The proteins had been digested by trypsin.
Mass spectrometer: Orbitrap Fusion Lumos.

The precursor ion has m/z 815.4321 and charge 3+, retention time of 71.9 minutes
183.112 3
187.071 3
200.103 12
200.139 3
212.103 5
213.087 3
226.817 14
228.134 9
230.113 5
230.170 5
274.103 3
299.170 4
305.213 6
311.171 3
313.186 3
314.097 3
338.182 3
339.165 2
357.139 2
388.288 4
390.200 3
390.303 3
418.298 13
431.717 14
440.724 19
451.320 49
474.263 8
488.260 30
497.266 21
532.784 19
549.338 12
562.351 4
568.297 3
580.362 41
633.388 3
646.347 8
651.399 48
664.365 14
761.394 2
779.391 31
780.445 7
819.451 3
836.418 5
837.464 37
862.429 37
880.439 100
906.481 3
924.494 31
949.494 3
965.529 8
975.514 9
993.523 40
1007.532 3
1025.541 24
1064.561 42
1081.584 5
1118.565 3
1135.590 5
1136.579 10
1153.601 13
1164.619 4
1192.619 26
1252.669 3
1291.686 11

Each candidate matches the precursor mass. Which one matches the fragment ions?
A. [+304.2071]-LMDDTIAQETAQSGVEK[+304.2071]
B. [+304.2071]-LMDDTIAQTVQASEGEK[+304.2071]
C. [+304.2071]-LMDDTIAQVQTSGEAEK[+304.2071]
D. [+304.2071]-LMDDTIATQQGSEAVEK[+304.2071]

Final answer: C, [+304.2071]-LMDDTIAQVQTSGEAEK[+304.2071]. Tally of matched b and y ions: 11 for A, 12 for B, 18 for C and 9 for D.

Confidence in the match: 99%
Annotated peaks:
mz,ion
187.071,internal GE
200.103,internal AQ
200.139,internal QV-CO
212.103,internal QT-H2O
228.134,internal QV
230.113,internal QT
274.103,internal SGE
299.170,internal AQV
305.213,cleaved tag
313.186,internal IAQ
390.303,a1
418.298,b1
451.320,y1
549.338,b2
562.351,y2-H2O
568.297,y8-H2O++
580.362,y2
633.388,y3-H2O
651.399,y3
664.365,b3
779.391,b4
780.445,y4
819.451,y5-H2O
837.464,y5
862.429,b5-H2O
880.439,b5
906.481,y6-H2O
924.494,y6
965.529,a6
975.514,b6-H2O
993.523,b6
1007.532,y7-H2O
1025.541,y7
1064.561,b7
1135.590,y8-H2O
1136.579,y8-NH3
1153.601,y8
1164.619,a8
1192.619,b8
1252.669,y9
1291.686,b9